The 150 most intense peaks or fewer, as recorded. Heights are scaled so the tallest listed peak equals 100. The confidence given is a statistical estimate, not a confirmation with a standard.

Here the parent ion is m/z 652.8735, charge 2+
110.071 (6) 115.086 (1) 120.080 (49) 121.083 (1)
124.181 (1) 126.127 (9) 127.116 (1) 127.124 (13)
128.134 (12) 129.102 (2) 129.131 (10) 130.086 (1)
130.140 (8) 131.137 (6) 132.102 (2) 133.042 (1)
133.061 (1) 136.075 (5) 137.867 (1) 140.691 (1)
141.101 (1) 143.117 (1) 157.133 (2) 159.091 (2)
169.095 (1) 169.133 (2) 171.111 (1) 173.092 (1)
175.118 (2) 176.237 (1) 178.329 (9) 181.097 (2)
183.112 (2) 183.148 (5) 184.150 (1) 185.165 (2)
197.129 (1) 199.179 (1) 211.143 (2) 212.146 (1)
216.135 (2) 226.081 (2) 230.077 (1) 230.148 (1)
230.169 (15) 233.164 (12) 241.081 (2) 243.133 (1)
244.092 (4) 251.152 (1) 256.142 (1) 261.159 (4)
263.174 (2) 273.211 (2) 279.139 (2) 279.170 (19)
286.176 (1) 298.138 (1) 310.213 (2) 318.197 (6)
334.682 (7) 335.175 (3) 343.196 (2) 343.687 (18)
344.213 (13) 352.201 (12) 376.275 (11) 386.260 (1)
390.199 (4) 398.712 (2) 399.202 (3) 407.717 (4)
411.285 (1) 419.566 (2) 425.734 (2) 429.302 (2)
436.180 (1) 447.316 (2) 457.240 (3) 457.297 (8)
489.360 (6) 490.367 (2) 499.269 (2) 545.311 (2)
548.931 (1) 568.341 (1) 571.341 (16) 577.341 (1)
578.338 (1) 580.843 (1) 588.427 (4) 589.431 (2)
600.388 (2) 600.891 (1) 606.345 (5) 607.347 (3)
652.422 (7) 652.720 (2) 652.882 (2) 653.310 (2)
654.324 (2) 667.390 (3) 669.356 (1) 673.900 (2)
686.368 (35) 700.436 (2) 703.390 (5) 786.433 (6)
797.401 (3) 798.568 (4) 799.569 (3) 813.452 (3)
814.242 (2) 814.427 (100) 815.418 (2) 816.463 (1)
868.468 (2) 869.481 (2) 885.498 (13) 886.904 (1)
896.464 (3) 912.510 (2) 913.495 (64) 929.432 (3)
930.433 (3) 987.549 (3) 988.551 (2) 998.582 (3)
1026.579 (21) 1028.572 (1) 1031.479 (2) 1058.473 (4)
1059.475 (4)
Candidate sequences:
1. [+229.1629]-NLNDQVLFI (confidence 99%)
Formula: C57[13C]4H98N13[15N]O17; Calculated monoisotopic mass: 1303.7339 Da; Precursor mass error: -1.1 ppm; Intensity explained: 61%; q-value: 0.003; Protein: Interleukin-18 (IL18, Q14116); Taxon: Homo sapiens; Observed mass: 1303.732 Da
Peak identities: {"814.427": "b5", "913.495": "b6", "120.080": "immonium F", "686.368": "b4", "1026.579": "b7", "279.170": "y2", "571.341": "b3", "230.169": "cleaved tag", "344.213": "b1", "127.124": "tag reporter", "885.498": "a6", "128.134": "tag reporter", "129.131": "tag reporter", "126.127": "tag reporter", "457.297": "b2", "130.140": "tag reporter", "786.433": "a5", "131.137": "tag reporter", "261.159": "y2-18", "244.092": "int. DQ", "998.582": "a7", "896.464": "b6-17", "797.401": "b5-17", "132.102": "y1", "429.302": "a2", "230.077": "int. ND", "121.083": "immonium F iso1"}

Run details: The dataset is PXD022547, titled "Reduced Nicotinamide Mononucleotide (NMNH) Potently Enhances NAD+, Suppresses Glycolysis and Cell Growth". Material from Homo sapiens was analysed. Conditions of this sample: material: cultured cells. Peptides were generated by digestion with trypsin. Spectra from Orbitrap Fusion Lumos, fragmentation method HCD.